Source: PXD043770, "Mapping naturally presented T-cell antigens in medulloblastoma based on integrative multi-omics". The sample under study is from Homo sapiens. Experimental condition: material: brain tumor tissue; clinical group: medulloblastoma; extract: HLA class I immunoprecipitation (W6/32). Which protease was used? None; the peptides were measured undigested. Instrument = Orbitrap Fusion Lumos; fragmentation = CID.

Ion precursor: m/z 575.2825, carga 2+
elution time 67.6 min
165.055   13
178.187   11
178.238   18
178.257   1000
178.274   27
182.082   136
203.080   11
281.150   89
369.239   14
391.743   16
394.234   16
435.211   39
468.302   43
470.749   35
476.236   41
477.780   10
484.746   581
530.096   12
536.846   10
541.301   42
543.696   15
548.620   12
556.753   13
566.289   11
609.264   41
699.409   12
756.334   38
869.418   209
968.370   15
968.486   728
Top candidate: DEHVQFLVY
Confidence in the match: high, 99%
Mods: none; Elemental formula: C54H76N12O16; Monoisotopic mass: 1148.5502 Da; Intensity explained: 60%; Source protein: Mitogen-activated protein kinase 11 (MAPK11, Q15759); Protein's organism: Homo sapiens
Assigned peaks:
165.055   13 = none
178.187   11 = none
178.238   18 = none
178.257   1000 = none
178.274   27 = none
182.082   136 = y1
203.080   11 = none
281.150   89 = y2
369.239   14 = none
391.743   16 = none
394.234   16 = y3
435.211   39 = b7++
468.302   43 = none
470.749   35 = none
476.236   41 = b8-NH3++
477.780   10 = none
484.746   581 = b8++
530.096   12 = none
536.846   10 = none
541.301   42 = y4
543.696   15 = none
548.620   12 = none
556.753   13 = none
566.289   11 = none
609.264   41 = b5
699.409   12 = none
756.334   38 = b6
869.418   209 = b7
968.370   15 = none
968.486   728 = b8